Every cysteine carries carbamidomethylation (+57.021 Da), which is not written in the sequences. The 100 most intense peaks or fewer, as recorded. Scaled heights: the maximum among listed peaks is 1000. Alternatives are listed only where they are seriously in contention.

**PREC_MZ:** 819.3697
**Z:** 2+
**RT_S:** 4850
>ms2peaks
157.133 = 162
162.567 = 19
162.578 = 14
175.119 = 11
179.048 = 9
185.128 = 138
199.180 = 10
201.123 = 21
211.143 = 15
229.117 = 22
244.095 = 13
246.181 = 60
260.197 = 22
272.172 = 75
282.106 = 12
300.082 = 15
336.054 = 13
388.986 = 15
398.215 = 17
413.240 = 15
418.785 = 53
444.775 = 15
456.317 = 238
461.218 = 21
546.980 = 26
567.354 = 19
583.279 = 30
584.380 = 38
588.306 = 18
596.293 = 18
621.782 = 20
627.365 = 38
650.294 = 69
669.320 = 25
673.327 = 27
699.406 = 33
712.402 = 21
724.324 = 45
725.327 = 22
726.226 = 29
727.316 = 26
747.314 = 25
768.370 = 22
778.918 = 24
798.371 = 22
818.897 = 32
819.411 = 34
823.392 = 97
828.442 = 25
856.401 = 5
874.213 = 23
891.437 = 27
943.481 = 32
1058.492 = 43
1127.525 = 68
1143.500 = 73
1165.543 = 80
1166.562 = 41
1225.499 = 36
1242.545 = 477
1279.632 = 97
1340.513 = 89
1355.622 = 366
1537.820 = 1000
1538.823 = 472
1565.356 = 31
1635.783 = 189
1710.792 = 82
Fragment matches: y2 +VK = 246.181 | y4 +PI = 456.317 | y5 +Q = 584.380 | y6 +D = 699.406 | y7 +E = 828.442 | y8 +D = 943.481 | y9 +D = 1058.492 | y10 +S[Phospho] = 1225.499 | y11 +D = 1340.513 | y12^2+ +I = 727.316 | b2 +AI = 185.128 | b4 +ID = 413.240 | y5-17 = 567.354 | y10-98 = 1127.525 | y11-98 = 1242.545 | y11-98^2+ = 621.782 | y12-98 = 1355.622 | a2 = 157.133 | int ID-28 = 201.123 | int PI = 211.143 | int ID = 229.117
Candidates: {"AIIDS[Phospho]DDEDQPIVK": 0.99}
Modifications: phosphorylation on S5; Precursor error: +0.9 ppm; Intensity explained: 39%; Bond coverage: 10 of 13; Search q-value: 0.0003; Neutral mass: 1636.725 Da; Residues the ladder does not order: A1-I2, P11-I12, V13-K14

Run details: Organism of origin: Carassius carassius. Sample conditions: material: brain; extract: phosphopeptides (TiO2 enrichment). The digest was prepared with trypsin. Analysis was carried out on Q Exactive.